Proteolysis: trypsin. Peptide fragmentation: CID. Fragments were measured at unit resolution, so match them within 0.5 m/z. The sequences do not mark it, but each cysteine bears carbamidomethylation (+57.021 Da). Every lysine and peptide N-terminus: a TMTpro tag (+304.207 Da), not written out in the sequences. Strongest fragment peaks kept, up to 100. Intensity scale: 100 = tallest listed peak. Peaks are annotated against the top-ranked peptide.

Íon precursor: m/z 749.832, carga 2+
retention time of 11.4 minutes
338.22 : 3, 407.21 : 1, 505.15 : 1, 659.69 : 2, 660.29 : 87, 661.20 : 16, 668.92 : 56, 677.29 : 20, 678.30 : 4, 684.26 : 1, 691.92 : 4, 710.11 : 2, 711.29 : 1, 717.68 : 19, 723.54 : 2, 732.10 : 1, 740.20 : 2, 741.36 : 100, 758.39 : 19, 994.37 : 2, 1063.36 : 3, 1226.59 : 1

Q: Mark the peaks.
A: 338.22 (y(2) +YR), 505.15 (y(3) +S(+79.97)), 758.39 (y(6) +PGV), 994.37 (b(7)), 407.21 (y(3)-H3PO4), 660.29 (y(6)-H3PO4), 740.20 (y(6)-H2O), 1063.36 (b(8)-H3PO4), 1226.59 (b(9)-H3PO4)

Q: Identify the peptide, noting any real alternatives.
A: SM(+15.99)SDPGVS(+79.97)YR (99%)

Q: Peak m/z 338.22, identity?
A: The peak at m/z 338.22 is the ion y(2), which here means the last 2 residues (YR), charge 1+.

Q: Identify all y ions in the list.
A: y2, y3 and y6.

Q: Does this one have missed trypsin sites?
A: No.